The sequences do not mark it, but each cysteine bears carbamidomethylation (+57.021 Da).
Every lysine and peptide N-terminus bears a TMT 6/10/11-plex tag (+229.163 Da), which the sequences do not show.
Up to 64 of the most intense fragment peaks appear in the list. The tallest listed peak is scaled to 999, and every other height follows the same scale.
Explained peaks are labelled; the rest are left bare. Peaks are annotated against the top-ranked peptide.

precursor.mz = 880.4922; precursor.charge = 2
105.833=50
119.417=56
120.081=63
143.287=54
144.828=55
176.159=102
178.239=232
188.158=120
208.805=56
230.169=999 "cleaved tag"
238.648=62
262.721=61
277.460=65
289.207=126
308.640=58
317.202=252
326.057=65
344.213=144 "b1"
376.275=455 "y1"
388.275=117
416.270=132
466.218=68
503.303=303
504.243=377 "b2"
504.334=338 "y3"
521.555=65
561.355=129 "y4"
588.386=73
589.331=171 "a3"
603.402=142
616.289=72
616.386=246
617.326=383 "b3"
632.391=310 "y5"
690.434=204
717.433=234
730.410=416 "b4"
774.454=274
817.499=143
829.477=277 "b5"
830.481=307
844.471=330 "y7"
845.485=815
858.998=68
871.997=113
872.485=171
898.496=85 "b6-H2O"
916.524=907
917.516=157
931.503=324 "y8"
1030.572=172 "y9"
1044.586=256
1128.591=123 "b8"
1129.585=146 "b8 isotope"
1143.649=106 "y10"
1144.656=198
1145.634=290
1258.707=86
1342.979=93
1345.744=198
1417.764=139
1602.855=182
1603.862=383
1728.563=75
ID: NCIIVSPDAGGAK (near certain, 99%)
Calculated monoisotopic mass: 1758.9704 Da | Cleavages seen: 10 of 12 | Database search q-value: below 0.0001 | Protein: ribose-phosphate diphosphokinase (PRPS2, A0ABI7VWH9) | Organism: Felis catus | Residues the ladder does not order: P7-D8, G11-A12

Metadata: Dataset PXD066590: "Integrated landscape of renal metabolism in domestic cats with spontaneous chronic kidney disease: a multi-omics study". organism=Felis catus. Conditions of this sample: material: kidney cortex. The sample was digested using trypsin. The mass spectrometer used for acquisition was Orbitrap Fusion Lumos.